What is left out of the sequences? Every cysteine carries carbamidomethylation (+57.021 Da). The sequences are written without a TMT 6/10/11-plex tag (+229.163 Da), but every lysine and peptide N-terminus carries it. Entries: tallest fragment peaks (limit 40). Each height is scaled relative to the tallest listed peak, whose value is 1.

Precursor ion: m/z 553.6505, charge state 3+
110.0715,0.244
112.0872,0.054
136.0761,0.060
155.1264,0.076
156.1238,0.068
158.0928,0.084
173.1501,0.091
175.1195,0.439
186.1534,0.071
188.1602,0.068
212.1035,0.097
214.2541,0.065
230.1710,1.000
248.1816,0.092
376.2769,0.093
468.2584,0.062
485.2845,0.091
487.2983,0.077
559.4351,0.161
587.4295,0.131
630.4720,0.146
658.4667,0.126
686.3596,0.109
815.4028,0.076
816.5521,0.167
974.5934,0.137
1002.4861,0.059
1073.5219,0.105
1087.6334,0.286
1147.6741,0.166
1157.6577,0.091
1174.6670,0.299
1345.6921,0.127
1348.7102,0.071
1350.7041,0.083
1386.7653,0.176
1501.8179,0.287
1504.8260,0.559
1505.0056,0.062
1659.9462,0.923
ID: KAWENSPNVR
Conf.: 99%
Modified residues: only the fixed ones
Calculated monoisotopic mass: 1657.9306 Da
Mass error: -0.5 ppm
Matched intensity: 46%
From protein: Protein PRRC2C (PRRC2C, Q9Y520)
Protein's organism: Homo sapiens
Measured neutral mass: 1657.930 Da
Fragment assignments: immonium R-17 = 112.0872 | y1-17 = 158.0928 | y1 = 175.1195 | cleaved tag = 230.1710 | y4-17 = 468.2584 | y4 = 485.2845 | b4^2 = 487.2983 | a1 = 559.4351 | b1 = 587.4295 | a2 = 630.4720 | b2 = 658.4667 | y6 = 686.3596 | y7 = 815.4028 | a3 = 816.5521 | b5 = 1087.6334 | b6 = 1174.6670

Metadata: The material is from Homo sapiens. Recorded for this sample: strain: iPSC line with NKX2-1 GFP and SFTPC tdTomato reporters; material: iPSC-derived alveolar epithelial type 2 cells; genotype: doxycycline-inducible KRAS G12D in AAVS1; extract: whole proteome; tmt mix: doxycycline vs vehicle. Peptides were generated by digestion with trypsin. Spectrometer: Q Exactive HF-X. Fragment peaks have been charge-reduced to 1+ wherever their charge could be determined.